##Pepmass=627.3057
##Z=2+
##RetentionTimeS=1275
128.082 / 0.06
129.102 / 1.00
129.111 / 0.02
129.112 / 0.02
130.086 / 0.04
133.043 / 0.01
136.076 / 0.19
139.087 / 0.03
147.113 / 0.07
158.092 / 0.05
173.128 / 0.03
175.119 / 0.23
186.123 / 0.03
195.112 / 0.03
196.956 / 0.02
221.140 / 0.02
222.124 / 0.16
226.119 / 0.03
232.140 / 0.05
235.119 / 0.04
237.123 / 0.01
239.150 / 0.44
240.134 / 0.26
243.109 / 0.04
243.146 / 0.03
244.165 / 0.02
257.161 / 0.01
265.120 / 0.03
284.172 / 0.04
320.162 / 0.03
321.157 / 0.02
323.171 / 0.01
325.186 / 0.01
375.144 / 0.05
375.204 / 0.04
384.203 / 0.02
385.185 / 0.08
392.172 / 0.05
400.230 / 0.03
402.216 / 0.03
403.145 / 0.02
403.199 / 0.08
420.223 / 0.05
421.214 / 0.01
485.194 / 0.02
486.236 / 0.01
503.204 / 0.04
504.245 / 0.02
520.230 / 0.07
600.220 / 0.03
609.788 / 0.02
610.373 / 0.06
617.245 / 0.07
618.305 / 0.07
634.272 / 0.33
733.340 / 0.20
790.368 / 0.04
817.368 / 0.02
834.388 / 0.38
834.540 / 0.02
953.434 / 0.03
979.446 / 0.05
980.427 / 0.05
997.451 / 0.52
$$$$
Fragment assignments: y(1) = 175.119; y(2) = 232.140; y(3) = 392.172; y(4) = 520.230; y(5) = 634.272; y(6) = 733.340; y(7) = 834.388; y(8) = 997.451; b(2) = 257.161; b(3) = 420.223; y(1)-NH3 = 158.092; y(3)-NH3 = 375.144; y(4)-NH3 = 503.204; y(5)-NH3 = 617.245; y(7)-NH3 = 817.368; y(8)-H2O = 979.446; y(8)-NH3 = 980.427; b(2)-H2O = 239.150; b(2)-NH3 = 240.134; b(3)-H2O = 402.216; b(3)-NH3 = 403.199; b(4)-NH3 = 504.245; precursor-H2O^2 = 618.305; internal YT-CO = 237.123; internal NQ = 243.109; internal YT = 265.120; immonium R = 129.112; immonium C(cam) = 133.043; immonium Y = 136.076
Top hit: QKYTVNQC(+57.02)GR
Est. probability: 99%
Calculated monoisotopic mass: 1252.5983 Da
Precursor mass error: -1.1 ppm
Explained intensity: 62%
Bonds covered: 8 of 9
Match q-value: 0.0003
Measured neutral mass: 1252.597 Da

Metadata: Protein digestion was performed with trypsin. Instrument: Q Exactive (fragmentation by HCD).